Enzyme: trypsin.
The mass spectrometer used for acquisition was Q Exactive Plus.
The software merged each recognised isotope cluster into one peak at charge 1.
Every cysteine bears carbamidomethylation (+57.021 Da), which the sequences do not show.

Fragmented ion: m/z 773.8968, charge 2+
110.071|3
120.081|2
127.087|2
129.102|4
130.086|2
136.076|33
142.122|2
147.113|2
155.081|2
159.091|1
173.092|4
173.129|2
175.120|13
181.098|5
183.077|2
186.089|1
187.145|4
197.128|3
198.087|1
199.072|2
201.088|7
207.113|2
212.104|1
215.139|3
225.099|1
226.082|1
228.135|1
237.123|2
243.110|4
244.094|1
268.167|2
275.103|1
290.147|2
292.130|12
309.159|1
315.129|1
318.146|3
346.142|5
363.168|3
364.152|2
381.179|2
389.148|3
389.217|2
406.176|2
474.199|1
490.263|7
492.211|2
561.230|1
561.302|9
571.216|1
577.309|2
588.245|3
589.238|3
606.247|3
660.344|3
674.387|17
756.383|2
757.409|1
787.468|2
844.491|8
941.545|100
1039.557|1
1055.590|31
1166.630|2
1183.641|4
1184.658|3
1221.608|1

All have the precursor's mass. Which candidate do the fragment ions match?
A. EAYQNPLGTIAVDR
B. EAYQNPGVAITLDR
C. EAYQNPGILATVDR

C fits best.

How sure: very high, 99%
Peak annotations: 941.545 [y9], 136.076 [immonium Y], 1055.590 [y10], 674.387 [y6], 175.120 [y1], 292.130 [internal YQ], 561.302 [y5], 844.491 [y8], 201.088 [b2], 490.263 [y4], 346.142 [b3-H2O], 243.110 [internal QN], 1183.641 [y11], 173.092 [a2], 588.245 [b5-H2O], 363.168 [internal AYQ], 606.247 [b5], 492.211 [b4], 155.081 [internal PG], 406.176 [internal YQN], 389.217 [y3], 364.152 [b3], 127.087 [internal PG-CO], 787.468 [y7], 183.077 [b2-H2O], 1166.630 [y11-NH3], 268.167 [internal PGI], 290.147 [y2], 474.199 [b4-H2O], 212.104 [internal NP]